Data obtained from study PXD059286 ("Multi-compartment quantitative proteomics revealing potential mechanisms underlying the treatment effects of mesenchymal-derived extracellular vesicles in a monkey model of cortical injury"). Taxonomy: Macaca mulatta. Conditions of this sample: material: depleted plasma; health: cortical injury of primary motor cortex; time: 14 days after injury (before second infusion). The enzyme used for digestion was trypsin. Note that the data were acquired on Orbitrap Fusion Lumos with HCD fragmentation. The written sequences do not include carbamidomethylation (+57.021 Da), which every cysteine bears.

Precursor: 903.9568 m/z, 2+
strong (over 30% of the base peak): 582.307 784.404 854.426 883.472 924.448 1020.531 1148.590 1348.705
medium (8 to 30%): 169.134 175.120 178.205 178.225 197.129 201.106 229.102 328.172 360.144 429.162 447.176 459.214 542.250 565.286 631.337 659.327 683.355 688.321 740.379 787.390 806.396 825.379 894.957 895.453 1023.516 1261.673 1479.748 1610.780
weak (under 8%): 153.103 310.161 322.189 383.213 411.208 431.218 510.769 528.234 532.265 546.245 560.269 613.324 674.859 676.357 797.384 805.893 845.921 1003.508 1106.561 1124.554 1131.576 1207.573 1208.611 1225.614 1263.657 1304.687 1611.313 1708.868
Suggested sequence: VPMMSLQHVTTPYFR (confident, 99%)
PTMs: none
Formula: C82H127N21O21S2
Calculated mass: 1805.8957 Da
Explained intensity: 87%
Bond coverage: 13 of 14
Measured neutral mass: 1805.899 Da
Residues whose order the peaks leave open: P12-Y13
Fragment ions: [(169.134, "a2"), (175.120, "y1"), (197.129, "b2"), (201.106, "internal PM-CO"), (229.102, "internal PM"), (310.161, "b3-H2O"), (322.189, "y2"), (328.172, "b3"), (360.144, "internal PMM"), (431.218, "a4"), (447.176, "internal PMMS"), (459.214, "b4"), (510.769, "y8++"), (528.234, "b5-H2O"), (546.245, "b5"), (565.286, "y4-NH3"), (582.307, "y4"), (631.337, "y10++"), (659.327, "b6"), (674.859, "y11++"), (683.355, "y5"), (688.321, "internal PMMSLQ"), (740.379, "y12++"), (784.404, "y6"), (787.390, "b7"), (797.384, "y13-NH3++"), (805.893, "y13++"), (806.396, "y13++ iso1"), (854.426, "y14++"), (883.472, "y7"), (894.957, "precursor-H2O++"), (895.453, "precursor-NH3++"), (924.448, "b8"), (1003.508, "y8-NH3"), (1020.531, "y8"), (1023.516, "b9"), (1106.561, "b10-H2O"), (1124.554, "b10"), (1148.590, "y9"), (1225.614, "b11"), (1261.673, "y10"), (1348.705, "y11"), (1479.748, "y12"), (1610.780, "y13")]